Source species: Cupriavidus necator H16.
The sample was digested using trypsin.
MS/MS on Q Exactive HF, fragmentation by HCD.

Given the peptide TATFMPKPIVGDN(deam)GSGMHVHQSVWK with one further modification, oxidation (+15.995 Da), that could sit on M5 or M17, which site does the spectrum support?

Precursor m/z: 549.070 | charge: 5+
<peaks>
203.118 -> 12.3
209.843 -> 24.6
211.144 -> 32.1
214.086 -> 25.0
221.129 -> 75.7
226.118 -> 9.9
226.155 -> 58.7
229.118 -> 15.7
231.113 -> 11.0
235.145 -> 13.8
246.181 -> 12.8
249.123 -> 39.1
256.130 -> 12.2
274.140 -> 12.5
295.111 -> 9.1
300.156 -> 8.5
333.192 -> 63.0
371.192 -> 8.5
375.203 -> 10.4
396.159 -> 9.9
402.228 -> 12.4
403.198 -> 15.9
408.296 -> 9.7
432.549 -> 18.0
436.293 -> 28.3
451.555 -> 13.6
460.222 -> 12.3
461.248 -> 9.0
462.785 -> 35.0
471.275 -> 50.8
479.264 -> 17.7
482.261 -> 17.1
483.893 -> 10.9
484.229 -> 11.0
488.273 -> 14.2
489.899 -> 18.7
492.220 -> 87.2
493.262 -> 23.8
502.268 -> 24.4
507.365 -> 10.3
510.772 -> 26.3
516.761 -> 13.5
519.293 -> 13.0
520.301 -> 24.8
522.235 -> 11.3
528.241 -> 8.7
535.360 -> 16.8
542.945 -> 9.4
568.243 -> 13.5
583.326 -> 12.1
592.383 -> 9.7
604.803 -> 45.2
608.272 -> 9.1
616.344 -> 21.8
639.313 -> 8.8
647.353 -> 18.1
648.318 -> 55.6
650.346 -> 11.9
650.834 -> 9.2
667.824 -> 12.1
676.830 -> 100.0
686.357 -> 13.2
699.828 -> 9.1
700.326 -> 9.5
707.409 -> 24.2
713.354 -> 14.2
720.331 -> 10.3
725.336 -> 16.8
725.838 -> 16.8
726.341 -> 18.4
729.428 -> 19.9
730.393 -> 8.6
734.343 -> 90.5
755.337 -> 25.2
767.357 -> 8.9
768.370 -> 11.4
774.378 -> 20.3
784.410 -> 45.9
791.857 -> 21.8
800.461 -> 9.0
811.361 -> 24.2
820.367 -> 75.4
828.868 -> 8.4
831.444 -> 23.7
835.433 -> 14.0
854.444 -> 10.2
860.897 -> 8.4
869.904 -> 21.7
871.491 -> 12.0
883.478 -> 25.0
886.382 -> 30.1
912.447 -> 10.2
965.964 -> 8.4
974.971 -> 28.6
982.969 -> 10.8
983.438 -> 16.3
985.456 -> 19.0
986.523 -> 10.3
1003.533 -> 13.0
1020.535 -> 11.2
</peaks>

The modification is on M5: TATFM(ox)PKPIVGDN(deam)GSGMHVHQSVWK. The ion evidence from y12++ at 676.830, y13++ at 734.343 and y15++ at 820.367 matches a modified M5 and not a modification on M17.

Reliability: 99%
Matched peaks:
ion	m/z
y12++	676.830
y13++	734.343
internal TF-CO	221.129
y15++	820.367
y2+	333.192
internal PK	226.155
y11++	648.318
y6+	784.410
y10++	604.803
internal TF	249.123
internal PI	211.144
y18++	974.971
internal PKPI	436.293
y8++	510.772
y7+	883.478
b9++	502.268
y15-H2O++	811.361
b9-H2O++	493.262
y14++	791.857
y16++	869.904
y21+++	774.378
y13+++	489.899
y13-H2O++ iso2	726.341
y5+	647.353
y11+++	432.549
internal PIVGD	482.261
internal PKPIV	535.360
y13-H2O++	725.336
y13-H2O++ iso1	725.838
b4-H2O+	403.198
y12+++	451.555
b5+	568.243
b9+	1003.533
y4+	519.293
b3+	274.140
b3-H2O+	256.130
y12-H2O++	667.824
y8+	1020.535
internal TF-H2O	231.113
internal TFM(ox)	396.159
internal PKPIVG	592.383
internal FM(ox)	295.111
y11-H2O++	639.313
y14+++	528.241
y18-H2O++	965.964
y16-H2O++	860.897